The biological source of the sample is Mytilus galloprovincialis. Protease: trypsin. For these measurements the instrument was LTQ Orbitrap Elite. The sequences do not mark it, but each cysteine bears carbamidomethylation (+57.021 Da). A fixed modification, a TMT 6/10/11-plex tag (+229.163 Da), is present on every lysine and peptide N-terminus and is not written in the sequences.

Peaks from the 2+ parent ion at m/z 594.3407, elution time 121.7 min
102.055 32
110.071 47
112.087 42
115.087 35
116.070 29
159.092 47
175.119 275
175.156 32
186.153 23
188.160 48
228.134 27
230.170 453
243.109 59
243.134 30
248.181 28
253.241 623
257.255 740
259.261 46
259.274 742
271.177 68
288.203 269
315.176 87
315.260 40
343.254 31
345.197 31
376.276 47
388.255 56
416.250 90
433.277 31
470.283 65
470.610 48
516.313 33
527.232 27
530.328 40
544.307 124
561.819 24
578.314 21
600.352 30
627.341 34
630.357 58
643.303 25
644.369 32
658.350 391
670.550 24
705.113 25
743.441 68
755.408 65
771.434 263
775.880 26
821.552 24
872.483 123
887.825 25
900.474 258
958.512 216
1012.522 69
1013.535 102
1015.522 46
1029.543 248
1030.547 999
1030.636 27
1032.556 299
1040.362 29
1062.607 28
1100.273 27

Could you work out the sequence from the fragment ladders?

Precursor neutral mass is 1186.667 Da (m/z 594.3407, charge state 2+).

y series from the C-terminal end, starting value H2O + H+ (19.018):
y1 175.119: +156.101 = R
y2 288.203: +113.084 = L/I
y4 530.328: +242.125 = a gap that may be E + L/I (this step gives no order)
y5 644.369: +114.041 = N
Beyond the last y ion, up to the whole peptide (MH+): 543.31 = a gap that may be Q + W, after taking off the terminal +229.16 (this step gives no order)

b ladder, starting at 1.007 for a proton, read from the N-terminus:
b1 416.250: +415.243 = W with the terminal +229.16
b2 544.307: +128.057 = Q
b3 658.350: +114.043 = N
b4 771.434: +113.084 = L/I
b5 900.474: +129.040 = E
Delta mass, final b ion to full peptide (MH+ minus water): 269.19 = a gap that may be L/I + R (this step gives no order)

The matched peptide is WQNLELR, calculated mass 1186.666 Da. The steps do not tell L from I, so the letters chosen there are not shown by the ladders.

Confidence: 0.99
Ions assigned:
y1	175.119
y2	288.203
y4	530.328
y5	644.369
b1	416.250
b2	544.307
b3	658.350
b4	771.434
b5	900.474
y2-NH3	271.177
y5-NH3	627.341
y6-NH3	755.408
a1	388.255
a2	516.313
a3	630.357
a4	743.441
a5	872.483
immonium E	102.055
immonium R-NH3	112.087
immonium W	159.092
whole tag	230.170